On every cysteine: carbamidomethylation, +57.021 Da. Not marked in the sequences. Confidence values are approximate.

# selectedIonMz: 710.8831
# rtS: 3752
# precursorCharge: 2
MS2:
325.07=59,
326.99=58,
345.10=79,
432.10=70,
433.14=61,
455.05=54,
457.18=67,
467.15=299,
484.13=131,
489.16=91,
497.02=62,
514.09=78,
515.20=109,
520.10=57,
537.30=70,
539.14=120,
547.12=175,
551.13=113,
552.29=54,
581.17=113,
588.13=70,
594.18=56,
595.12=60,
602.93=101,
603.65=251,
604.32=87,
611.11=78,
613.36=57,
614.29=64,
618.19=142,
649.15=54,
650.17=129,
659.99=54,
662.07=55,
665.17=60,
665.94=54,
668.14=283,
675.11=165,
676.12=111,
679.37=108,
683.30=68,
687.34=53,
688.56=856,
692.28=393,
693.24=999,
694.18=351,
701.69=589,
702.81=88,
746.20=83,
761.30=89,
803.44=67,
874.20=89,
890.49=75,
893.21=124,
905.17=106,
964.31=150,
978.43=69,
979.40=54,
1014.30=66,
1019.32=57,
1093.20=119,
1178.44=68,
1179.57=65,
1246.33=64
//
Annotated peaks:
- y3, 345.10
- y7, 746.20
- y8, 803.44
- b5, 618.19
- b6, 675.11
- b8, 890.49
- y4-NH3, 457.18
- parent-H2O²⁺, 701.69
Rank 1: IKFNDGSKGEGLR (confidence 95%)
Calculated monoisotopic mass: 1419.7470 Da; Precursor error: +3.2 ppm; Explained intensity: 15%; Bonds covered: 4 of 12; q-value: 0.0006

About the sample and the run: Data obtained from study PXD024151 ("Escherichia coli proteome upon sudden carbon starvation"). The material is from Escherichia coli. The sample: material: cells. Cleaved with trypsin. Fragmentation by CID; spectra measured on LTQ Orbitrap Elite. Fragment m/z values are accurate only to about 0.5.